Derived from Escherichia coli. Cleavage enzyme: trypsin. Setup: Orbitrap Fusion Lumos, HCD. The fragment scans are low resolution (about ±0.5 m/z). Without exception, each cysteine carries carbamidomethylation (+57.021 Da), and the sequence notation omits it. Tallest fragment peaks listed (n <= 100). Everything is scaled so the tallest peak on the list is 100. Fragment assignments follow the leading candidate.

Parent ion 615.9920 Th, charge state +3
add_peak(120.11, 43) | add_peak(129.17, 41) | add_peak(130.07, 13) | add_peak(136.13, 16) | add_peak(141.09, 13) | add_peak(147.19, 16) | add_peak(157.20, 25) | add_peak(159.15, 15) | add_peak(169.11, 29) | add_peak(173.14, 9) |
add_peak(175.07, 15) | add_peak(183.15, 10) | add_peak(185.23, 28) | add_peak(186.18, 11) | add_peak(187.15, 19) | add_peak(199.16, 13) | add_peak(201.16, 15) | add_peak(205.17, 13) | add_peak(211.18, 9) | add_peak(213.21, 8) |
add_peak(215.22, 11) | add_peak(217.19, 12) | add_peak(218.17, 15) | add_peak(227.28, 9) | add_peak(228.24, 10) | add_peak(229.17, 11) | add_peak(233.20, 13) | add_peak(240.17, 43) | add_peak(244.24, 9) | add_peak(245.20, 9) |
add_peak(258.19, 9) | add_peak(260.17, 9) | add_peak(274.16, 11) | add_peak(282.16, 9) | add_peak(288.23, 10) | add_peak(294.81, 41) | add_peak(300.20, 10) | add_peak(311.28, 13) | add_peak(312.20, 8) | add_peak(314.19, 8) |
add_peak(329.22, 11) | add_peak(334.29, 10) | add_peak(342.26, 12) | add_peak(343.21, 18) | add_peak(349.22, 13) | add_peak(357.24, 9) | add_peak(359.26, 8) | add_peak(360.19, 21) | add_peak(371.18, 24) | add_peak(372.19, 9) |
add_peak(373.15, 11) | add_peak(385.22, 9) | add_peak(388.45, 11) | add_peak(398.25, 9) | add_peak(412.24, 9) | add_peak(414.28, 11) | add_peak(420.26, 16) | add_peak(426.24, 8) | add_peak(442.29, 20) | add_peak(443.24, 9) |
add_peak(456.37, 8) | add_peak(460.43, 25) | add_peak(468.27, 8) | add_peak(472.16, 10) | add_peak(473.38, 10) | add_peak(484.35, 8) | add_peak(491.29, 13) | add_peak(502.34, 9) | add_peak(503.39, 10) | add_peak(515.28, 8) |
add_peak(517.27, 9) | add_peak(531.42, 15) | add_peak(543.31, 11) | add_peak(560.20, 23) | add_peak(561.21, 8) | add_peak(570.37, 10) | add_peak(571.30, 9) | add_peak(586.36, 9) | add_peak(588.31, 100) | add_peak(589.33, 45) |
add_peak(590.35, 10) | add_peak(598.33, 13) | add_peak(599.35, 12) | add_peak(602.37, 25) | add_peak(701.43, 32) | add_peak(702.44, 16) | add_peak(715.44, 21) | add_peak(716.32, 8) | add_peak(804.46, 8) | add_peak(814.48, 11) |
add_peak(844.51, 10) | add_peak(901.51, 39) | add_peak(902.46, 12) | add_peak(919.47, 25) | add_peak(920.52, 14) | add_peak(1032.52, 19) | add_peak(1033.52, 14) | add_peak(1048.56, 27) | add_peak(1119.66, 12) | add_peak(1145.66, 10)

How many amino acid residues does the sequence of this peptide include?
Number of residues: 17.

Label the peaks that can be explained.
y1 at 147.19, y2 at 218.17, y3 at 349.22, y4 at 420.26, y5 at 491.29, y6 at 588.31, y6^2+ at 294.81, y7 at 701.43, y8 at 814.48, b2 at 260.17, b5 at 560.20, b6^2+ at 329.22, b7 at 804.46, b8 at 919.47, b8^2+ at 460.43, b9 at 1032.52, b10 at 1145.66, y1-H2O at 129.17, y2-NH3 at 201.16, y6-H2O at 570.37, b3-NH3 at 314.19, immonium F at 120.11, b5 isotope at 561.21, y6 isotope at 589.33, y7 isotope at 702.44, b8 isotope at 920.52, b9 isotope at 1033.52

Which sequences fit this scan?
* MKADNPFDLLLPAAMAK [0.99]

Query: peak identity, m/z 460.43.
m/z 460.43 is identified as b8^2+, representing the first 8 residues (MKADNPFD), charge 2+.